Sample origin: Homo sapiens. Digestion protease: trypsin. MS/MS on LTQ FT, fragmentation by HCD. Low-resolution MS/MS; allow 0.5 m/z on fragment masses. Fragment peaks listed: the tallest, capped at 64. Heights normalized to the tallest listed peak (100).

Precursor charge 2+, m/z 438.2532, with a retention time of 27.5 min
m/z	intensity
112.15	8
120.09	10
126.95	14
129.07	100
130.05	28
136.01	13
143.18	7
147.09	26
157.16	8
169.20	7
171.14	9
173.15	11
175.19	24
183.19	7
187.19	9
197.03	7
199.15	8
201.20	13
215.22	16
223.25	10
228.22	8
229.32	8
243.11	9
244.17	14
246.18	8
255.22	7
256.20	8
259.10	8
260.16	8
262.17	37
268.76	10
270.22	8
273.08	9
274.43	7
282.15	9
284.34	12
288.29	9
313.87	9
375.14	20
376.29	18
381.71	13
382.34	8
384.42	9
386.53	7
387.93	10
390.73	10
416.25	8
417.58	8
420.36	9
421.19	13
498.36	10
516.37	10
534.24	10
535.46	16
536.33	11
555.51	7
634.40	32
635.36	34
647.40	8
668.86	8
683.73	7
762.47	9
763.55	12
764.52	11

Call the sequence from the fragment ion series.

A neutral mass of 874.492 Da follows from the precursor at m/z 438.2532 with charge 2+.

y ladder from the C-terminus, baseline water + proton = 19.018:
y1 147.09: +128.07 = K/Q
y2 262.17: +115.08 = D
y3 375.14: +112.97 = L/I
y4 535.46: +160.32 = C(+57.02)
y5 634.40: +98.94 = V
y6 762.47: +128.07 = K/Q
What remains between the final y ion and the whole peptide (MH+)? 113.03 = L/I

Match = IKVC[Carbamidomethyl]IDK, mass (calc.) = 874.495 Da. Caveat: nothing in these steps tells L from I or K from Q.

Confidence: secure
Explained peaks: 129.07 is y1-H2O, 147.09 is y1, 244.17 is y2-H2O, 262.17 is y2, 375.14 is y3, 535.46 is y4, 634.40 is y5, 762.47 is y6